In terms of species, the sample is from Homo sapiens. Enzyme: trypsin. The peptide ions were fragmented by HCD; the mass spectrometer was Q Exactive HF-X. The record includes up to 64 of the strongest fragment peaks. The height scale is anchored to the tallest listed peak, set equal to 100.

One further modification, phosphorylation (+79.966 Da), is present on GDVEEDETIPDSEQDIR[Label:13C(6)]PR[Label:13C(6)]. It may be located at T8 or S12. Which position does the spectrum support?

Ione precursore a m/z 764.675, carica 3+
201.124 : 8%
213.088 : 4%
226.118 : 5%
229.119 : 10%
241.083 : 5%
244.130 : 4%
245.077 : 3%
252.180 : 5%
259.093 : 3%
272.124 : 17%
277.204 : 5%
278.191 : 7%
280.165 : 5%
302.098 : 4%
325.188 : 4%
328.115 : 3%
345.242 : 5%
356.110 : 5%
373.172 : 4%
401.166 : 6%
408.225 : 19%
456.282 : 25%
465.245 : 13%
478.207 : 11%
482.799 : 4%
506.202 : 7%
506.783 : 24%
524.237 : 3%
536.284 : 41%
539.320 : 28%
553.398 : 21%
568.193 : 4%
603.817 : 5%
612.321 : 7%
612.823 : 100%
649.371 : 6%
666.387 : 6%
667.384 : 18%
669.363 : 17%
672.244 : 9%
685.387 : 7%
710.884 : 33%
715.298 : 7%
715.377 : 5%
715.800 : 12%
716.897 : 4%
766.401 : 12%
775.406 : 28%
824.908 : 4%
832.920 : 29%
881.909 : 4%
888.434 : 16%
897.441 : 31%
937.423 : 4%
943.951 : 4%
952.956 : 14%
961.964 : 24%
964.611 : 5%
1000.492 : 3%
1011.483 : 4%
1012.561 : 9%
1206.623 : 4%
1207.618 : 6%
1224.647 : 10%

The modification is assigned to T8: GDVEEDET[Phospho]IPDSEQDIR[Label:13C(6)]PR[Label:13C(6)]. Placement on T8 fits y8^2 at 506.783, y10^2 at 612.823 and y11^2 at 669.363; placement on S12 does not.

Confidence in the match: 99%
Peak assignments:
| m/z | ion |
|---|---|
| 201.12 | internal-VE-28 |
| 213.09 | internal-PD |
| 229.12 | internal-VE |
| 241.08 | internal-EE-18 |
| 244.13 | a3 |
| 245.08 | internal-ED |
| 259.09 | internal-EE |
| 272.12 | b3 |
| 277.20 | y4^2 |
| 278.19 | y2 |
| 373.17 | a4 |
| 401.17 | b4 |
| 506.78 | y8^2 |
| 553.40 | y4 |
| 603.82 | y10-18^2 |
| 612.82 | y10^2 |
| 669.36 | y11^2 |
| 672.24 | internal-PDSEQD |
| 710.88 | y12-98^2 |
| 775.41 | y13-98^2 |
| 832.92 | y14-98^2 |
| 881.91 | y14^2 |
| 897.44 | y15-98^2 |
| 937.42 | y15-18^2 |
| 961.96 | y16-98^2 |
| 1011.48 | y17-98^2 |
| 1012.56 | y8 |
| 1206.62 | y10-18 |
| 1207.62 | y10-17 |
| 1224.65 | y10 |